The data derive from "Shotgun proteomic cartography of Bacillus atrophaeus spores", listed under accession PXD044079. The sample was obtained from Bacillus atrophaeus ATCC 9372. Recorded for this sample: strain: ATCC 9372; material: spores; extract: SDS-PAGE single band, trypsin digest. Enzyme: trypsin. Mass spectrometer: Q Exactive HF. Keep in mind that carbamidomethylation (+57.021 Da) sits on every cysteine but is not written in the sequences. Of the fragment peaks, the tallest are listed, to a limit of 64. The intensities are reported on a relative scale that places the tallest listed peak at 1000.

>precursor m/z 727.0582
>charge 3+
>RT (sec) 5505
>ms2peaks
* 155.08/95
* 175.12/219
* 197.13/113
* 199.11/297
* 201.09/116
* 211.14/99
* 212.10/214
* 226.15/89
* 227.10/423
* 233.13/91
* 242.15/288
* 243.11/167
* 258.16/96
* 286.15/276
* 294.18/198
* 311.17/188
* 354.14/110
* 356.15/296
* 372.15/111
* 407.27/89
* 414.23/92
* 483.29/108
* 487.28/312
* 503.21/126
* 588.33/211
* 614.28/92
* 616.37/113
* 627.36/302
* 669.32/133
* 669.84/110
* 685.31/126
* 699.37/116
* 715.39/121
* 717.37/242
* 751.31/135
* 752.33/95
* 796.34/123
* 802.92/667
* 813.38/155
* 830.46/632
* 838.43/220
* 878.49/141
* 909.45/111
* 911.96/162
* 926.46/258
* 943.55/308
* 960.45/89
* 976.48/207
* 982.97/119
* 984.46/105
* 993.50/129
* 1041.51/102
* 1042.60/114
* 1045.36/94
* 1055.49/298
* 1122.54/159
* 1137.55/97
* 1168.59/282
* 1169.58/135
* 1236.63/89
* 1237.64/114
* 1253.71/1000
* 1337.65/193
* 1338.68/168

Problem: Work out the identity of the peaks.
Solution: 487.28 y_4, 588.33 y_5 +T, 717.37 y_6 +E, 830.46 y_7 +L, 943.55 y_8 +I, 1042.60 y_9 +V, 1253.71 y_11 +PN, 627.36 y_11 2+, 242.15 b_3 +AGL, 685.31 b_7, 813.38 b_8 +Q, 926.46 b_9 +I, 1137.55 b_11 +PN, 1236.63 b_12 +V, 286.15 y_5-NH3 2+, 699.37 y_6-H2O, 796.34 b_8-NH3, 909.45 b_9-NH3, 311.17 int PNV, 354.14 int ENQ-H2O, 372.15 int ENQ, 1237.64 b_12 isotope

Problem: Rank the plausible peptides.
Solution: AGLAEENQIPNVILETPKDK 99%

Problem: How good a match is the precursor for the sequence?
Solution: The m/z should be 727.0583 in theory, so the error is -0.2 ppm.

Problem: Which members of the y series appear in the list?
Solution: y4, y5, y6, y7, y8, y9 and y11.

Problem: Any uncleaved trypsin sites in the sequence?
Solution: missed=1; after K18.